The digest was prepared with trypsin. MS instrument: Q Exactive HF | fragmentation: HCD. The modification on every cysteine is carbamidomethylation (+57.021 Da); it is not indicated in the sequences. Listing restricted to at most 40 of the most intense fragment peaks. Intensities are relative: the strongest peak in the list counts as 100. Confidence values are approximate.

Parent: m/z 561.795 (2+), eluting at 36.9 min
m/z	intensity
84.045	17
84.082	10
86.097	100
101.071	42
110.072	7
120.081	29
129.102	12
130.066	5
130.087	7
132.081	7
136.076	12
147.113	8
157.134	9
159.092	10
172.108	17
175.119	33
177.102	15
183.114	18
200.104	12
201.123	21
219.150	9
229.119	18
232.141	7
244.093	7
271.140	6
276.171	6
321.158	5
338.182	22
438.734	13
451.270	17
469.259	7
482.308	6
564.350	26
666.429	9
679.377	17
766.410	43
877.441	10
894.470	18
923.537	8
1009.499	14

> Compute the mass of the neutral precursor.
A neutral mass of 1121.575 Da follows from (m/z − 1.00728) × 2.

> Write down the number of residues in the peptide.
Number of residues: 9.

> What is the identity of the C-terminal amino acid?
Arginine, symbol R.

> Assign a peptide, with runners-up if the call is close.
1. LDQSDLIYR: 99%

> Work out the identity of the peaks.
86.097 (immonium L/I), 766.410 (y6), 101.071 (immonium Q), 175.119 (y1), 564.350 (y4), 338.182 (y2), 201.123 (a2), 229.119 (b2), 894.470 (y7), 451.270 (y3), 84.045 (immonium Q-NH3), 679.377 (y5), 1009.499 (y8), 438.734 (y7-H2O++), 136.076 (immonium Y), 877.441 (y7-NH3), 244.093 (DQ internal), 321.158 (y2-NH3)